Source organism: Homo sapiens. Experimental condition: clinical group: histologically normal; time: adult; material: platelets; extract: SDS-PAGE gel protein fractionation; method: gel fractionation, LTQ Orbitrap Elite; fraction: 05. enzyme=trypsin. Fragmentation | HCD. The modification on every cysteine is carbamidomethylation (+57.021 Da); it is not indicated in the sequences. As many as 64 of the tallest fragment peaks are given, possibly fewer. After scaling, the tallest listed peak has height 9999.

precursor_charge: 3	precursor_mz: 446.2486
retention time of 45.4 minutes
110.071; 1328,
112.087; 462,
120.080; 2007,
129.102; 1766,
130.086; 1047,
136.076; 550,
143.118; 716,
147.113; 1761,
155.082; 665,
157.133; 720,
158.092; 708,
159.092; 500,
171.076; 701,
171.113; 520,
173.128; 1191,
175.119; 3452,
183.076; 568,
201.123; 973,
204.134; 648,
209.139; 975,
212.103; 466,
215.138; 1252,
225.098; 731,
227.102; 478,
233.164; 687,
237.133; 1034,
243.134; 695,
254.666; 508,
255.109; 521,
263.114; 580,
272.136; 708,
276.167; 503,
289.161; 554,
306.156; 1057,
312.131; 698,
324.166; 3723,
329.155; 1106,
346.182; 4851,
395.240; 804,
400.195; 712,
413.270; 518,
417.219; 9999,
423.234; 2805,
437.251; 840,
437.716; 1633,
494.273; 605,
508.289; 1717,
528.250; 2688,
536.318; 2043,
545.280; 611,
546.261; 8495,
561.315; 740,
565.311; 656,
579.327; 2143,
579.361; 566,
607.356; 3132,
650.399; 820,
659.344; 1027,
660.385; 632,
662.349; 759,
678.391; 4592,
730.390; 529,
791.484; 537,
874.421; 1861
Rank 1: VSHVLAALQ[Deamidated]AGNR
Assignment confidence: almost certain
Other possibilities: none
Chemical formula: C57H97N19O18
Calculated mass: 1335.7259 Da
Precursor error: -1.4 ppm
Explained intensity: 64%
Source protein: Talin-1 (TLN1, Q9Y490)
Order taken from the database: V1-H3
Annotated peaks: 110.071: imm(H), 112.087: imm(R-NH3), 158.092: y1-NH3, 175.119: y1, 209.139: internal HV-CO, 215.138: internal LQ[Deamidated]-CO, 225.098: internal SH, 237.133: internal HV, 243.134: internal LQ[Deamidated], 272.136: y2-NH3, 289.161: y2, 306.156: b3-H2O, 324.166: b3, 329.155: y3-NH3, 346.182: y3, 395.240: a4, 400.195: y4-NH3, 417.219: y4, 423.234: b4, 437.251: internal SHVL, 536.318: b5, 546.261: y5, 579.361: a6, 607.356: b6, 650.399: a7, 659.344: y6, 660.385: b7-H2O, 678.391: b7